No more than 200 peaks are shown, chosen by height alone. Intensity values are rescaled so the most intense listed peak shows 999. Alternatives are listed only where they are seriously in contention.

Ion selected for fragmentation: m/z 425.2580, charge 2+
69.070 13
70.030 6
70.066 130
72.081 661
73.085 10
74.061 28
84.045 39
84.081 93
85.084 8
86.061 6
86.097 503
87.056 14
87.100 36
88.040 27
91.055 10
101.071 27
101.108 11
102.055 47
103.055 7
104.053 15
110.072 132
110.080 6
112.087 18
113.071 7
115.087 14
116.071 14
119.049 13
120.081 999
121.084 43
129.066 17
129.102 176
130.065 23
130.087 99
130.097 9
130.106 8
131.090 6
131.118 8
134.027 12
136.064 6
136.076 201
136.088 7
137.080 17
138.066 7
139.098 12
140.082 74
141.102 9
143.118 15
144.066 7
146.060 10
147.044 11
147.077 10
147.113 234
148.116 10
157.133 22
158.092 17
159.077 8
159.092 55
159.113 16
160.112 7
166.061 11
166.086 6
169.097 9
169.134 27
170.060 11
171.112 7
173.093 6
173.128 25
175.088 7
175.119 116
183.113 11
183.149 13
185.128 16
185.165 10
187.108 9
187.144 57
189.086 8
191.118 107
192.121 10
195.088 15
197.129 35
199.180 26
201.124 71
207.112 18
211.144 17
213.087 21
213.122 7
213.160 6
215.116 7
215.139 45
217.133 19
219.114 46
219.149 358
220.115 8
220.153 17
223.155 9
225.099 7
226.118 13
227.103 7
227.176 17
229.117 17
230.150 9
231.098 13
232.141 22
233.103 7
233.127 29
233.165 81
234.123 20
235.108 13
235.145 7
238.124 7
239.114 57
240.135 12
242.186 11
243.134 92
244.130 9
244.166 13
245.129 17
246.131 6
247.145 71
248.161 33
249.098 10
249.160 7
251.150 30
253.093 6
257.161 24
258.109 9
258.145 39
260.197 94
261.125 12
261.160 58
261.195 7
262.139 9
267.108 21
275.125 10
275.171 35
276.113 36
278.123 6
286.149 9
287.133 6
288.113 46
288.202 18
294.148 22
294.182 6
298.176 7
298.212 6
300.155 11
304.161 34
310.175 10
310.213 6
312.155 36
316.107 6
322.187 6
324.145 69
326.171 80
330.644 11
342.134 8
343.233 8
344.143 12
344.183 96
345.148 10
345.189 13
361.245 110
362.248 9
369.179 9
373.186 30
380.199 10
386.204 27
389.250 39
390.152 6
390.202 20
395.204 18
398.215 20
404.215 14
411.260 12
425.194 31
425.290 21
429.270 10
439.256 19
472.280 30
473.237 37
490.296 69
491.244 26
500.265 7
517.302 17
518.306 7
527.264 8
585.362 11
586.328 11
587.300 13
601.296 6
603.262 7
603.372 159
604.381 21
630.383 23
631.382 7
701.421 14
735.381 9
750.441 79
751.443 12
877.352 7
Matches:
  VFIETIK | 0.99
Mods: none
Calculated mass: 848.5008 Da
Error: +0.8 ppm
Share of listed intensity explained: 59%
Cleavages seen: 5 of 6
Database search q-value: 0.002
Protein match: Rootletin-like coiled-coil domain-containing protein (lfi-1, A0A5E4LWV7)
Measured neutral mass: 848.501 Da
Fragment annotation: 72.081: imm V, 73.085: imm V isotope, 74.061: imm T, 84.045: imm E-H2O, 84.081: imm K-NH3, 85.084: imm K-NH3 isotope, 86.097: imm L/I, 87.100: imm L/I isotope, 101.108: imm K, 102.055: imm E, 120.081: imm F, 121.084: imm F isotope, 129.102: y1-H2O, 130.087: y1-NH3, 131.090: y1-NH3 isotope, 147.113: y1, 148.116: y1 isotope, 187.144: internal TI-CO, 197.129: internal TI-H2O, 213.087: internal ET-H2O, 215.139: internal TI, 219.149: a2, 220.153: a2 isotope, 231.098: internal ET, 233.165: internal FI-CO, 242.186: y2-H2O, 243.134: internal IE, 247.145: b2, 260.197: y2, 261.160: internal FI, 326.171: internal IET-H2O, 343.233: y3-H2O, 344.183: internal IET, 345.189: internal IET isotope, 361.245: y3, 362.248: y3 isotope, 390.202: internal FIE, 472.280: y4-H2O, 585.362: y5-H2O, 603.372: y5, 604.381: y5 isotope, 750.441: y6, 751.443: y6 isotope

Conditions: The study's record names Caenorhabditis elegans and Homo sapiens. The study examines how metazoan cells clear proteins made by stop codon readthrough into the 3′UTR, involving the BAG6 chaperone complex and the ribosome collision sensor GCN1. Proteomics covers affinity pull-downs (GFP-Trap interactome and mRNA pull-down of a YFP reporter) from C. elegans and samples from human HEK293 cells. Cleaved with trypsin. The peptide ions were fragmented by HCD; the mass spectrometer was Q Exactive HF.